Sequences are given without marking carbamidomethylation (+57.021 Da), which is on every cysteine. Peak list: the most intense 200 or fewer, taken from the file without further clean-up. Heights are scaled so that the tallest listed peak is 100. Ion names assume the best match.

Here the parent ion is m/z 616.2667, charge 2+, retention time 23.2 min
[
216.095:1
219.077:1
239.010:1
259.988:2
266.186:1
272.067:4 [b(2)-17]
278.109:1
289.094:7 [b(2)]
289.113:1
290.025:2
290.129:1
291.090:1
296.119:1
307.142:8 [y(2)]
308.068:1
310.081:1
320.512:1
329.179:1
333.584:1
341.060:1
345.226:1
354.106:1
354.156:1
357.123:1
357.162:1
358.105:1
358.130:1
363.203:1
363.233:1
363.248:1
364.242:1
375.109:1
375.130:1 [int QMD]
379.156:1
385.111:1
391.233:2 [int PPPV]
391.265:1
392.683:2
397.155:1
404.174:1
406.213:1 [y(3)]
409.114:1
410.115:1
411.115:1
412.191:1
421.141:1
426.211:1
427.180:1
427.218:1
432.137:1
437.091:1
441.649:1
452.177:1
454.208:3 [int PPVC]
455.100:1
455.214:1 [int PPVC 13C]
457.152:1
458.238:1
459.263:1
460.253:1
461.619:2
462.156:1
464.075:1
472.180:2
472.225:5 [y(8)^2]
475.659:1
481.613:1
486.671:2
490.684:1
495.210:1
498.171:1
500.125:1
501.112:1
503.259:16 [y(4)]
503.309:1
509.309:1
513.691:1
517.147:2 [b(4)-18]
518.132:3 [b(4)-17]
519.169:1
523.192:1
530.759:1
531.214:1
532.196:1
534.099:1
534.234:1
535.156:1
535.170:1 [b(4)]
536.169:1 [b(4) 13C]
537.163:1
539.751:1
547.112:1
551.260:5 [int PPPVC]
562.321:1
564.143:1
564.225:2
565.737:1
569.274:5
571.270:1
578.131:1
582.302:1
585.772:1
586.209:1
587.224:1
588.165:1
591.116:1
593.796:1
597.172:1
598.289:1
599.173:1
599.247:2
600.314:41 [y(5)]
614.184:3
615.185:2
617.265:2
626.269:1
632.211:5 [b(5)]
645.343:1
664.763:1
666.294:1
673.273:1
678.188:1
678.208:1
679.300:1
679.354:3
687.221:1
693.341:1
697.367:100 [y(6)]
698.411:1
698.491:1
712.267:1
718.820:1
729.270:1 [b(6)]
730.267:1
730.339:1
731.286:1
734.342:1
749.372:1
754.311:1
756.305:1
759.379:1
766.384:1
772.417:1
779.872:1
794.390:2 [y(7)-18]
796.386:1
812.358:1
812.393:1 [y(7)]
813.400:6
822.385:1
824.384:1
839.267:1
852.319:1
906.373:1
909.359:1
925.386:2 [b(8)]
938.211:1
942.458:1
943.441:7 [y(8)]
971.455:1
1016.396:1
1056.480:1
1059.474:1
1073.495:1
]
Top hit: CQMDPPPVCK
Assignment confidence: 0.99
PTMs: only the fixed ones
Theoretical neutral mass: 1230.5195 Da
Intensity explained: 58%
Bonds covered: 7 of 9
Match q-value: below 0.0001

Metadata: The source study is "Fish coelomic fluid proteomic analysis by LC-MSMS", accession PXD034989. Protease for the digest: trypsin. Analysis was carried out on timsTOF Pro.